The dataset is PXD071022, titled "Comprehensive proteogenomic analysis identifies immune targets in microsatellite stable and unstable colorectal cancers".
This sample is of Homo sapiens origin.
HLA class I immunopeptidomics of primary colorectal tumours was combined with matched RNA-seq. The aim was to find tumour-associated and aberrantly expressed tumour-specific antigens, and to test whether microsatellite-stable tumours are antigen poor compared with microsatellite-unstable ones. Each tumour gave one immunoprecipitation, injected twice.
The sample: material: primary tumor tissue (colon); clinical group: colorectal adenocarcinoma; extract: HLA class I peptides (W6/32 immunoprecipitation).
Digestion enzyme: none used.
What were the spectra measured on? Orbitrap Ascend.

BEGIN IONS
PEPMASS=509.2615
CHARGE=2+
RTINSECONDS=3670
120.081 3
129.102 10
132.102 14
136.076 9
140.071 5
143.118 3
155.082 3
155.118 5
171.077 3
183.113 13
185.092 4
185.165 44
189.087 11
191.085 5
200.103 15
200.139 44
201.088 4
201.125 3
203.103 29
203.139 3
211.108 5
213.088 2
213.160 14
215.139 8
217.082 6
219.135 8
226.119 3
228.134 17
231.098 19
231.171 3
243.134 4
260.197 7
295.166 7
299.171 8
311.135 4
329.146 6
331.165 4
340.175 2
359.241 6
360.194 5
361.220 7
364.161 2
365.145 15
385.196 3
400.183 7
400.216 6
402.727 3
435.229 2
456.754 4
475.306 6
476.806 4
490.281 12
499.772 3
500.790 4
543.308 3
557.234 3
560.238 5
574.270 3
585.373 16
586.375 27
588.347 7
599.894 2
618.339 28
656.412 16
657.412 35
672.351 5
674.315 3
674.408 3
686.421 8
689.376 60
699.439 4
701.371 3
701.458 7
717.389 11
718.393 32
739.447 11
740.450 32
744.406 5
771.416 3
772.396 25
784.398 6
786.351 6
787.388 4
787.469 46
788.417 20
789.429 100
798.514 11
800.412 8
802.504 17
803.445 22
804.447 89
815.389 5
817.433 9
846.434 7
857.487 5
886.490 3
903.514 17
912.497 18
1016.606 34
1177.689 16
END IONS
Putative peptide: (ac)-SAQAQMRAL
Chance of being right: 90%
Mass error: +1.1 ppm; Intensity explained: 14%; Bonds covered: 7 of 8; Taxon: Homo sapiens
Identified fragments: 132.102 is y1, 201.088 is b2, 203.139 is y2, 311.135 is b3-H2O, 329.146 is b3, 359.241 is y3, 400.183 is b4, 490.281 is y4, 618.339 is y5, 672.351 is y6-NH3, 689.376 is y6, 787.388 is a7, 800.412 is y7-NH3, 815.389 is b7, 817.433 is y7
Looks chimeric with: LVM(ox)APRTVL, charge 2, m/z 508.30; its peaks: 213.160 is b2, 231.171 is y2, 360.194 is b3, 585.373 is y5, 656.412 is y6, 803.445 is y7